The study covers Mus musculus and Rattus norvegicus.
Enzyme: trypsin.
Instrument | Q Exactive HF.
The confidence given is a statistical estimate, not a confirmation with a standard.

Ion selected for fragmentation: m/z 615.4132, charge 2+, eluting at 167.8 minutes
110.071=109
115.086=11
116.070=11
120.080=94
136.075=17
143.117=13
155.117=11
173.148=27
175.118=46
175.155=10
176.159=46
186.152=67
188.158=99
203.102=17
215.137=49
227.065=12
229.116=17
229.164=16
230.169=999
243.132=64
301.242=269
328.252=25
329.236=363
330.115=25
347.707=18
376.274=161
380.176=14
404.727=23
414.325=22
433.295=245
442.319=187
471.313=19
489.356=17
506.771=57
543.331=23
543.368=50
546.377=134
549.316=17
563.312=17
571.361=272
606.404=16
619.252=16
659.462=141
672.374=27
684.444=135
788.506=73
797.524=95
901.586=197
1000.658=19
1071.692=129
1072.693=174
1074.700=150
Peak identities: [(376.274, "y1 +K(+229.16)"), (433.295, "y2 +G"), (546.377, "y3 +L"), (659.462, "y4 +L"), (788.506, "y5 +E"), (901.586, "y6 +L"), (329.236, "b1 +(+229.16)-V"), (442.319, "b2 +L"), (571.361, "b3 +E"), (684.444, "b4 +L"), (797.524, "b5 +L"), (301.242, "a1"), (414.325, "a2"), (543.368, "a3"), (606.404, "parent-H2O++"), (215.137, "internal-LE-CO"), (243.132, "internal-LE"), (230.169, "tag ion")]
Assignment: (+229.16)-VLELLGK(+229.16)
How sure: 50%
Close rivals: (+229.16)-VLEILGK(+229.16) (50%)
Observed mass: 1228.812 Da